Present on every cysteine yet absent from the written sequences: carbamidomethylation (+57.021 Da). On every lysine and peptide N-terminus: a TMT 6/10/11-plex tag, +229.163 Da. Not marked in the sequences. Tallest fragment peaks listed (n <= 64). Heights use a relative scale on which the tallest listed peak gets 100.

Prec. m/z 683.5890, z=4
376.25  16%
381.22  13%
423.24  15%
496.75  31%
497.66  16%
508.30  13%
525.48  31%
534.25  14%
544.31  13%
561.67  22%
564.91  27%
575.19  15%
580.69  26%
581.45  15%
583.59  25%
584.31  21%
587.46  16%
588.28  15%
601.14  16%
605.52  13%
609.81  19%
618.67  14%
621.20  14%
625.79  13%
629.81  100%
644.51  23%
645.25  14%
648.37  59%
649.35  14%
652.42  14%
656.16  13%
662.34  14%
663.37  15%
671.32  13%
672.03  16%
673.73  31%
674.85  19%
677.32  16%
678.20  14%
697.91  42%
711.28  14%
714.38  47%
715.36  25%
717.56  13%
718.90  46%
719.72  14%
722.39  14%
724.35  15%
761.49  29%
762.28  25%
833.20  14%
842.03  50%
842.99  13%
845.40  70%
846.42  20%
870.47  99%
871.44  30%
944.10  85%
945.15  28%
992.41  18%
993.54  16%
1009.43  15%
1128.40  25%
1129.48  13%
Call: ELELMFGCQVEGDAAETPPRPR
Probability: 99%
Other candidates: n/a
Chemical formula: C114[13C]4H188N31[15N]O38S2
Error: -1.4 ppm
Bond coverage: 7 of 21
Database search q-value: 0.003
Species: Homo sapiens
Measured neutral mass: 2730.327 Da
Interpreted peaks:
376.25  16% ?
381.22  13% ?
423.24  15% ?
496.75  31% ?
497.66  16% ?
508.30  13% y4-NH3 or y14+++
525.48  31% y4
534.25  14% ?
544.31  13% ?
561.67  22% ?
564.91  27% ?
575.19  15% ?
580.69  26% ?
581.45  15% ?
583.59  25% ?
584.31  21% ?
587.46  16% ?
588.28  15% ?
601.14  16% ?
605.52  13% ?
609.81  19% ?
618.67  14% ?
621.20  14% ?
625.79  13% ?
629.81  100% y17+++
644.51  23% ?
645.25  14% ?
648.37  59% y12++
649.35  14% ?
652.42  14% ?
656.16  13% ?
662.34  14% ?
663.37  15% ?
671.32  13% ?
672.03  16% ?
673.73  31% y18+++
674.85  19% ?
677.32  16% ?
678.20  14% ?
697.91  42% y13++
711.28  14% ?
714.38  47% b4
715.36  25% b4 M+1
717.56  13% ?
718.90  46% ?
719.72  14% ?
722.39  14% ?
724.35  15% ?
761.49  29% ?
762.28  25% ?
833.20  14% ?
842.03  50% y15++
842.99  13% ?
845.40  70% b5
846.42  20% b5 M+1
870.47  99% y16++
871.44  30% ?
944.10  85% y17++
945.15  28% ?
992.41  18% b6
993.54  16% ?
1009.43  15% y18++
1128.40  25% ?
1129.48  13% ?

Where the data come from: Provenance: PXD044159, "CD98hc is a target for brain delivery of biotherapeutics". Material from Homo sapiens was analysed. Protease for the digest: trypsin. The measurements used Orbitrap Fusion as the mass spectrometer and CID for fragmentation. The fragment scans are low resolution (about ±0.5 m/z).